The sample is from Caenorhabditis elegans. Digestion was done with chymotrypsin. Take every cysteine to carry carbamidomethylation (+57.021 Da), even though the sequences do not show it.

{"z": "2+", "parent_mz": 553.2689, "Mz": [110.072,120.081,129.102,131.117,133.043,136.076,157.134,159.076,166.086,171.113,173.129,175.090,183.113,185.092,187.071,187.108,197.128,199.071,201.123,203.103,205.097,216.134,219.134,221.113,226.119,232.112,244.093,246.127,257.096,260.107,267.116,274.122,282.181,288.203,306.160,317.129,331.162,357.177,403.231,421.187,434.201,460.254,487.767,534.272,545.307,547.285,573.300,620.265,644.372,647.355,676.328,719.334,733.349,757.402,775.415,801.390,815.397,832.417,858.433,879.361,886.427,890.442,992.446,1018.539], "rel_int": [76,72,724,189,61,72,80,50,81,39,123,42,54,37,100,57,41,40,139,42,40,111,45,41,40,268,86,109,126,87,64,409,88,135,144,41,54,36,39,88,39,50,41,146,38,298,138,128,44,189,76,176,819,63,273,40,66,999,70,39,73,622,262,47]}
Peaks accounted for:
* 288.203 = y2
* 403.231 = y3
* 460.254 = y4
* 547.285 = y5
* 676.328 = y6
* 733.349 = y7
* 832.417 = y8
* 992.446 = y9
* 274.122 = b2
* 815.397 = y8-17
* 246.127 = a2
* 317.129 = int CVG
* 133.043 = imm C(cam)
Top candidate: ICVGESGDRL
Confidence: 99%
Molecular formula: C44H76N14O17S; Calculated monoisotopic mass: 1104.5234 Da; Backbone bonds with an ion: 8 of 9; Residues the ladder does not order: R9-L10